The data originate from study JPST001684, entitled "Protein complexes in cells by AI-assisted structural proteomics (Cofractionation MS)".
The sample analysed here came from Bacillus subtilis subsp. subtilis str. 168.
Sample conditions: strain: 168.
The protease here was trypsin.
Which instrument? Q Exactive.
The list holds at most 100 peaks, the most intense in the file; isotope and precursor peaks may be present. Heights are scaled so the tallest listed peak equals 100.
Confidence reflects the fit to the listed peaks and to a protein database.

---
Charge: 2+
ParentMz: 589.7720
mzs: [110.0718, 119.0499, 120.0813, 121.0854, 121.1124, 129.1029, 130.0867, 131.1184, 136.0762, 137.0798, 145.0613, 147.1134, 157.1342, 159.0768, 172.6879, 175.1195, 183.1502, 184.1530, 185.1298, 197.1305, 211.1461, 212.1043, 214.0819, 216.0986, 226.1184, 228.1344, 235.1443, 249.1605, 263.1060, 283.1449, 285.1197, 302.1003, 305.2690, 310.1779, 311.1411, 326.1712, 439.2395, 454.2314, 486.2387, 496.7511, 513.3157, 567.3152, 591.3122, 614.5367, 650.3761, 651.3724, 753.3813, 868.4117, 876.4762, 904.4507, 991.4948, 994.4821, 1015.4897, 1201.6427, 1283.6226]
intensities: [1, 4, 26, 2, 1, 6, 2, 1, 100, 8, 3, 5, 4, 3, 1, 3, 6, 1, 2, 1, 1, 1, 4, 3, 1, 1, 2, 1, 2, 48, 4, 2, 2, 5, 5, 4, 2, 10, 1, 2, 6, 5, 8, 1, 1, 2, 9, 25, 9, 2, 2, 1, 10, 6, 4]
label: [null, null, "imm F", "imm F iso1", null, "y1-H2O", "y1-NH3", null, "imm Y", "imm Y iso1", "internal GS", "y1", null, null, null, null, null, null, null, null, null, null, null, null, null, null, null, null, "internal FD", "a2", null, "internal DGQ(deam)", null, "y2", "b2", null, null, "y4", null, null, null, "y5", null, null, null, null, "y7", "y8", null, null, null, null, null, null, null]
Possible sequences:
- YFDGQ(deam)IGSYK 0.98
PTMs: deamidation on Q5 | Elemental formula: C55H75N11O18 | Monoisotopic mass: 1177.5292 Da | Precursor mass error: +0.2 ppm | Matched intensity: 71% | Species: Bacillus subtilis | Residues whose order the peaks leave open: Y1-F2, G4-Q5, G7-S8